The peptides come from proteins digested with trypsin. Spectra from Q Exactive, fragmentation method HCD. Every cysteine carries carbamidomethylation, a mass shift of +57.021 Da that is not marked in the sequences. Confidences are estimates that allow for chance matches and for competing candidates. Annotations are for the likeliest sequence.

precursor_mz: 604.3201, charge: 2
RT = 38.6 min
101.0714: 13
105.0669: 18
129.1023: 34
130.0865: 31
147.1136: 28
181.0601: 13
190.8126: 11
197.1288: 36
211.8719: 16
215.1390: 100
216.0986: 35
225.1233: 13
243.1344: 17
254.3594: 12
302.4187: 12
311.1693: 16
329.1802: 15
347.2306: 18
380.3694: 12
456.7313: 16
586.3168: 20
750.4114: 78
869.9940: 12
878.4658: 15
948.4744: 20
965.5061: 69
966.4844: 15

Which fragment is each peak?
* 147.1136 = y(1)+
* 347.2306 = y(3)+
* 750.4114 = y(6)+
* 878.4658 = y(7)+
* 965.5061 = y(8)+
* 243.1344 = b(2)+
* 129.1023 = y(1)-H2O+
* 130.0865 = y(1)-NH3+
* 586.3168 = y(5)-NH3+
* 948.4744 = y(8)-NH3+
* 225.1233 = b(2)-H2O+
* 215.1390 = a(2)+
* 216.0986 = SQ internal
* 311.1693 = LSQ-H2O internal
* 329.1802 = LSQ internal
* 101.0714 = immonium Q

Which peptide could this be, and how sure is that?
ELSQFQQSIK
Conf.: 0.99
Alternative assignments: -

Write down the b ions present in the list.
b2.

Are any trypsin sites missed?
No.